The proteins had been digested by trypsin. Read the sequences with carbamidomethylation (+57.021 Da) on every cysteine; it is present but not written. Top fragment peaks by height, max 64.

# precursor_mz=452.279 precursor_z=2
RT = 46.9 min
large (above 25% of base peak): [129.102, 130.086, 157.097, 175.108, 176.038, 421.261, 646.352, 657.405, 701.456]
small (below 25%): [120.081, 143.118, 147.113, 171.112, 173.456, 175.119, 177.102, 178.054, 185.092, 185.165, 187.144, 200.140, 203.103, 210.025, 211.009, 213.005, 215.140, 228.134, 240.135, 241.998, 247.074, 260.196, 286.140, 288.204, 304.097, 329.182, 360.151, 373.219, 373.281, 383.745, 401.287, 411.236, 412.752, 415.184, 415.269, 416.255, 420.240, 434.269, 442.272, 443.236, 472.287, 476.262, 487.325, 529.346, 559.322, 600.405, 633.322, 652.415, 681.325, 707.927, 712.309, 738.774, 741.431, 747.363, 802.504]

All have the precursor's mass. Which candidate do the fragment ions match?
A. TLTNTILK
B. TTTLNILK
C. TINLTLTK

Answer: B
The number of matched b and y ions is 5 for A, 8 for B and 5 for C.

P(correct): 0.99
Assignments: y1-H2O 129.102, y1-NH3 130.086, y1 147.113, a2 175.108, b2-H2O 185.092, b2 203.103, y2 260.196, b3-H2O 286.140, int. TLN 329.182, y3 373.281, y4 487.325, y5 600.405, y6 701.456, y7 802.504